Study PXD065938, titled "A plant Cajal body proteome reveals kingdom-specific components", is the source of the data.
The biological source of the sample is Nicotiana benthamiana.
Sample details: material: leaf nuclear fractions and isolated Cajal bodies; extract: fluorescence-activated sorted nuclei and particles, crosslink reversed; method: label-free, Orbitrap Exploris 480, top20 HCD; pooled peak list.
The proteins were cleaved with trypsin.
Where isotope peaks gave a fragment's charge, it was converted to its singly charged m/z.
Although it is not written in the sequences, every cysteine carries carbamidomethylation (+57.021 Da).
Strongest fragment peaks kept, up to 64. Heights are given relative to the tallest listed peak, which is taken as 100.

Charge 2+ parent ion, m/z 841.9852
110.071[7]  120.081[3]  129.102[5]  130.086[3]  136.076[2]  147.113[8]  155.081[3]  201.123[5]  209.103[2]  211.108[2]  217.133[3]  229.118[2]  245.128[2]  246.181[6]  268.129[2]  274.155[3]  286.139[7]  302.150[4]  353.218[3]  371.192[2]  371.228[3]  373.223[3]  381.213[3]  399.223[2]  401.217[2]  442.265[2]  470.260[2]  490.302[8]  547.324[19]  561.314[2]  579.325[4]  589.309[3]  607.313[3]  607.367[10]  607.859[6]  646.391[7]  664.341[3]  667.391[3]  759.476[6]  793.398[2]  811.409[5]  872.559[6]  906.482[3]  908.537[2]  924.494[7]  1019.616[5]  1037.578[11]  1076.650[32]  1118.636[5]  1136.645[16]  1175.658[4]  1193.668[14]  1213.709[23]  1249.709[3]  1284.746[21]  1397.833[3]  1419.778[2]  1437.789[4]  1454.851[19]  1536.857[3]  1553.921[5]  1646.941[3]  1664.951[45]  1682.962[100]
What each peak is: 147.113 y1 +K, 246.181 y2 +V, 490.302 y4 +PF, 547.324 y5 +G, 646.391 y6 +V, 759.476 y7 +L, 872.559 y8 +L, 1076.650 y10 +GF, 1213.709 y11 +H, 1284.746 y12 +A, 1397.833 y13 +L, 1454.851 y14 +G, 1553.921 y15 +V, 229.118 b2 +EV, 286.139 b3 +G, 399.223 b4 +L, 470.260 b5 +A, 607.313 b6 +H, 664.341 b7 +G, 811.409 b8 +F, 924.494 b9 +L, 1037.578 b10 +L, 1136.645 b11 +V, 1193.668 b12 +G, 1437.789 b14 +PF, 1536.857 b15 +V, 129.102 y1-H2O, 130.086 y1-NH3, 211.108 b2-H2O, 268.129 b3-H2O, 381.213 b4-H2O, 589.309 b6-H2O, 793.398 b8-H2O, 906.482 b9-H2O, 1118.636 b11-H2O, 1175.658 b12-H2O, 1419.778 b14-H2O, 201.123 a2, 371.228 a4, 442.265 a5, 579.325 a6, 1682.962 prec, 155.081 internal-GP, 209.103 internal-AH, 217.133 internal-PF-CO, 245.128 internal-PF, 302.150 internal-GPF, 401.217 internal-VGPF, 110.071 imm H, 120.081 imm F
Putative peptide: EVGLAHGFLLVGPFVK (prob. 50%); EVGLAHGFLIVGPFVK (prob. 50%)